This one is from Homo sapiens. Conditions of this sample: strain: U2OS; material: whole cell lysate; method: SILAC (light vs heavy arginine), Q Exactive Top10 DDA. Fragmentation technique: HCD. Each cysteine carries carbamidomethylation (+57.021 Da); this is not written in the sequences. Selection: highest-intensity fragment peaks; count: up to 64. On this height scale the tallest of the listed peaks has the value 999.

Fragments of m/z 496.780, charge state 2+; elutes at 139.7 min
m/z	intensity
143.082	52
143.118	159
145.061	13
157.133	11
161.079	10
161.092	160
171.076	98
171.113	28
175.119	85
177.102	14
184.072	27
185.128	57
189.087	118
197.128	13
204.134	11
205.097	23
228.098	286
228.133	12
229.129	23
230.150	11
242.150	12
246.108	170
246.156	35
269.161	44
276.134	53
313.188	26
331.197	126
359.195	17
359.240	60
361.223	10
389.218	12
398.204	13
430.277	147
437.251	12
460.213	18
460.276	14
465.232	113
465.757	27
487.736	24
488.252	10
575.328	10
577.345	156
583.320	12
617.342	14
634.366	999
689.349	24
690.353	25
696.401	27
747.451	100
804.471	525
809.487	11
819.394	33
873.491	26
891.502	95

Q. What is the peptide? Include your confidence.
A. TSGIGFAIAR
Confidence in the match: 99%

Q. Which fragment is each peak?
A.
* 634.366 = y_6
* 804.471 = y_8
* 228.098 = b_3-H2O
* 246.108 = b_3
* 161.092 = a_2
* 143.118 = internal GI-CO
* 577.345 = y_5
* 430.277 = y_4
* 331.197 = a_4
* 189.087 = b_2
* 747.451 = y_7
* 171.076 = b_2-H2O
* 891.502 = y_9
* 175.119 = y_1
* 359.240 = y_3
* 185.128 = internal AI
* 276.134 = internal GFA
* 246.156 = y_2
* 171.113 = internal GI
* 873.491 = y_9-H2O
* 205.097 = internal GF
* 229.129 = y_2-NH3
* 359.195 = b_4
* 177.102 = internal GF-CO
* 617.342 = y_6-NH3
* 398.204 = b_5-H2O
* 145.061 = internal SG
* 228.133 = internal GIG
* 437.251 = y_9-H2O²⁺
* 389.218 = internal IGFA
* 157.133 = internal AI-CO

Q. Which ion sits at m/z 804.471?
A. m/z: 804.471 | Ion: y_8 | Description: the last 8 residues (GIGFAIAR), charge 1+

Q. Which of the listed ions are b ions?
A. b2, b3 and b4.

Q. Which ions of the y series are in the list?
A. y1, y2, y3, y4, y5, y6, y7, y8 and y9.

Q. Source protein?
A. Dehydrogenase/reductase SDR family member 2, mitochondrial (DHRS2, Q13268), residues 45 to 54.